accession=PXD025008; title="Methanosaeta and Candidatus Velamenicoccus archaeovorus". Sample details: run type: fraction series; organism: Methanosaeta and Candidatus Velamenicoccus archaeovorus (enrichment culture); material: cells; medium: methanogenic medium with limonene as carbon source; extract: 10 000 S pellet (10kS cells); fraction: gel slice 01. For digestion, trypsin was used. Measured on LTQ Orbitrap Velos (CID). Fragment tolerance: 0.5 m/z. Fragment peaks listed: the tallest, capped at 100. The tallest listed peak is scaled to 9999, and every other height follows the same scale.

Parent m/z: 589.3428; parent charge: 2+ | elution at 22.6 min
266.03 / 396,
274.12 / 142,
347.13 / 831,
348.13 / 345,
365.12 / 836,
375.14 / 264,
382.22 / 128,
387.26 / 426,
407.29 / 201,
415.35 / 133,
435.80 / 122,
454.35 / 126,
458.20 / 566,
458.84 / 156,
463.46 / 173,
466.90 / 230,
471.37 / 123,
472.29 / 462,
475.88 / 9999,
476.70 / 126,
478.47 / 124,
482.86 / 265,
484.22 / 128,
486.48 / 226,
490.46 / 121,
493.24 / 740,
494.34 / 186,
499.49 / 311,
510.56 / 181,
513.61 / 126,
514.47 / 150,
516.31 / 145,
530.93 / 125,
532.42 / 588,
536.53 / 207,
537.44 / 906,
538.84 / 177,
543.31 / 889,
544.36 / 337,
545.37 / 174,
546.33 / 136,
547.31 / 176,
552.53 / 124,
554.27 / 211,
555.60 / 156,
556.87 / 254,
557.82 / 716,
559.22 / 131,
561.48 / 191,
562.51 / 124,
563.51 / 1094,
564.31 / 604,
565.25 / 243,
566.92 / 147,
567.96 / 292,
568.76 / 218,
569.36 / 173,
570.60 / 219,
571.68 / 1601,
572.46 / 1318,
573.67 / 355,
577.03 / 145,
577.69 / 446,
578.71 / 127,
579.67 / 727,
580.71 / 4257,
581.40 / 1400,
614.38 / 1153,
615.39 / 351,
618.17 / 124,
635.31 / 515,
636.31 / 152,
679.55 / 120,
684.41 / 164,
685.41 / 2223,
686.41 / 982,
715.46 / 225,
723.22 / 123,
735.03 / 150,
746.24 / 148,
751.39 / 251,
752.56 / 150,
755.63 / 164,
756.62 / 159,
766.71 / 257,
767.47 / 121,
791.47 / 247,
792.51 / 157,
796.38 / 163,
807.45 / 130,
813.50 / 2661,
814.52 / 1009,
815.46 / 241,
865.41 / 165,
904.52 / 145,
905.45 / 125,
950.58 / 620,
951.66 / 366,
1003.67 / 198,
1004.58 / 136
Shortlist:
1. NLHQAAGVIVR, probability 0.99
Mods: none
Chemical formula: C51H88N18O14
Monoisotopic mass: 1176.6727 Da
Precursor mass error: -1.4 ppm
Matched intensity: 60%
Cleavages seen: 7 of 10
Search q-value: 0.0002
Ions assigned:
m/z 387.26: y3
m/z 543.31: y5
m/z 614.38: y6
m/z 685.41: y7
m/z 813.50: y8
m/z 407.29: y8++
m/z 950.58: y9
m/z 475.88: y9++
m/z 532.42: y10++
m/z 365.12: b3
m/z 493.24: b4
m/z 564.31: b5
m/z 635.31: b6
m/z 791.47: b8
m/z 347.13: b3-H2O
m/z 580.71: precursor-H2O++
m/z 494.34: b4 13C
m/z 544.36: y5 13C
m/z 565.25: b5 13C
m/z 615.39: y6 13C
m/z 636.31: b6 13C
m/z 686.41: y7 13C
m/z 792.51: b8 13C
m/z 814.52: y8 13C
m/z 951.66: y9 13C